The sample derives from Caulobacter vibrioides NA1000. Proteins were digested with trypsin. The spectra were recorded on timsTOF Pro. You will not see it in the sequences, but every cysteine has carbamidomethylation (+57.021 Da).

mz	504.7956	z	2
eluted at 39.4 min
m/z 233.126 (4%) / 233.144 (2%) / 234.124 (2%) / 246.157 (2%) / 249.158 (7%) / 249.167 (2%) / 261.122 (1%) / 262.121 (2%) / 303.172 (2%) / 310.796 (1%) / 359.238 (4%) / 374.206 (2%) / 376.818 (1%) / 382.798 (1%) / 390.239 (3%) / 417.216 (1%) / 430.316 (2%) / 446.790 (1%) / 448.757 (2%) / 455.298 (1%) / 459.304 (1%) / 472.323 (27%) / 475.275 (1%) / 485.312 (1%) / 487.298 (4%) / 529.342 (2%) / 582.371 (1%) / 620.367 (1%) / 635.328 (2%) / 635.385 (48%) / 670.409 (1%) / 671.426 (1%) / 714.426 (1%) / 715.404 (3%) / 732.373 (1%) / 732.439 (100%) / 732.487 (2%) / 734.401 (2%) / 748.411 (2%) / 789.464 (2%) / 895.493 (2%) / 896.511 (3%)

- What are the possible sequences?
  LYPYLLAR
Estimated probability: 99%

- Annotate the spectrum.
  233.13 internal-YP-28
246.16 y2
249.16 a2
261.12 internal-YP
359.24 y3
374.21 b3
390.24 internal-YLL
455.30 y4-17
472.32 y4
635.39 y5
715.40 y6-17
732.44 y6
895.49 y7

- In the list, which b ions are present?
  b3.